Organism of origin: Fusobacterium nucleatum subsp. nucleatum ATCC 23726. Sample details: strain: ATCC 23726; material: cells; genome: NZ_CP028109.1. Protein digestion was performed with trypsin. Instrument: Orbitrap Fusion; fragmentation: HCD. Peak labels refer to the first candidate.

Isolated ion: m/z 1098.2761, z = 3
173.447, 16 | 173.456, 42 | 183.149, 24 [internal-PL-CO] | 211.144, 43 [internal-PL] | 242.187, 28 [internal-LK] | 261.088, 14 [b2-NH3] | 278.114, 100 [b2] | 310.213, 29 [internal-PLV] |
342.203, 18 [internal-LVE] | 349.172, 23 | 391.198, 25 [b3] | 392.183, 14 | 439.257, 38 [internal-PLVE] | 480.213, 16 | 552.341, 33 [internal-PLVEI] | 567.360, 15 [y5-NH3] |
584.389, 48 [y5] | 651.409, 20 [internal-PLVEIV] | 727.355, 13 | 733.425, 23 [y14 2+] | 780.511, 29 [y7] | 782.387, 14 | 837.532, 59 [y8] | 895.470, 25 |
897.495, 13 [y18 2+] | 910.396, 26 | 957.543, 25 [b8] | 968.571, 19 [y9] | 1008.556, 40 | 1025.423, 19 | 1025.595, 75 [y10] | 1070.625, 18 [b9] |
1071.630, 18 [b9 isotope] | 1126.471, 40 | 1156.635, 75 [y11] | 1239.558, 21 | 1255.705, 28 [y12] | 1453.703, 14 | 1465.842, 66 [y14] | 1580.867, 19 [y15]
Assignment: YNLKPLVEIVATGTGGVDPLVMGMGPVPAIRK 90%
Mods: none | Source protein: Acetyl-CoA C-acetyltransferase (atoB, D5RE94) | Organism: Fusobacterium nucleatum